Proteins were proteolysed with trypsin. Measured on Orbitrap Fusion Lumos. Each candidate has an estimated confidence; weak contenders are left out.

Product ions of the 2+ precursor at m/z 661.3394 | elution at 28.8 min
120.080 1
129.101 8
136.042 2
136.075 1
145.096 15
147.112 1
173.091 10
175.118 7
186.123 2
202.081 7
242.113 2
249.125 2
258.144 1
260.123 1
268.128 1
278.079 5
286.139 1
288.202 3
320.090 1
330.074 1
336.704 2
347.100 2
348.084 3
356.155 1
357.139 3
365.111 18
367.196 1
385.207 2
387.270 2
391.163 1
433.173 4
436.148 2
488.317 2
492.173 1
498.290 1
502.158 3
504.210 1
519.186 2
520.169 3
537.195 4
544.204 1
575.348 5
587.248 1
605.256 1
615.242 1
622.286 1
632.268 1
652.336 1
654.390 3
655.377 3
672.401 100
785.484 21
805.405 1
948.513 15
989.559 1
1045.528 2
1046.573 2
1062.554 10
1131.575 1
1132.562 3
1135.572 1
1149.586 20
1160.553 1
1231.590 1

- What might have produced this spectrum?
    TASNM(diox)LPSTVIR, 90%

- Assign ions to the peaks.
  672.401	y6
785.484	y7
1149.586	y10
365.111	int(SNM(diox))
145.096	a2
948.513	y8
1062.554	y9
173.091	b2
175.118	y1
202.081	int(SN)
278.079	int(NM(diox))
575.348	y5
537.195	b5
655.377	y6-NH3
654.390	y6-H2O
288.202	y2
1132.562	y10-NH3
357.139	b4-NH3
520.169	b5-NH3
436.148	int(ASNM(diox))
385.207	int(PSTV)
519.186	b5-H2O
488.317	y4
347.100	int(SNM(diox)-H2O)
387.270	y3
336.704	y6^2
1045.528	y9-NH3
242.113	b3-H2O
632.268	b6-H2O
286.139	int(PST)
260.123	b3
391.163	int(NM(diox)L)
652.336	precursor-H2O^2
268.128	int(PST-H2O)
498.290	int(PSTVI)
1131.575	y10-H2O
356.155	b4-H2O

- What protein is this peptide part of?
  4-hydroxy-tetrahydrodipicolinate synthase (dapA, A5FE82), residues 141 to 152.

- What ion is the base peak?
  m/z 672.401 is assigned as y6, that is, the last 6 residues (PSTVIR), charge 1+.

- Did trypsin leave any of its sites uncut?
  Missed cleavages: none.

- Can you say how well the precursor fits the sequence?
  Theoretical m/z = 661.3427, thus error = -4.9 ppm.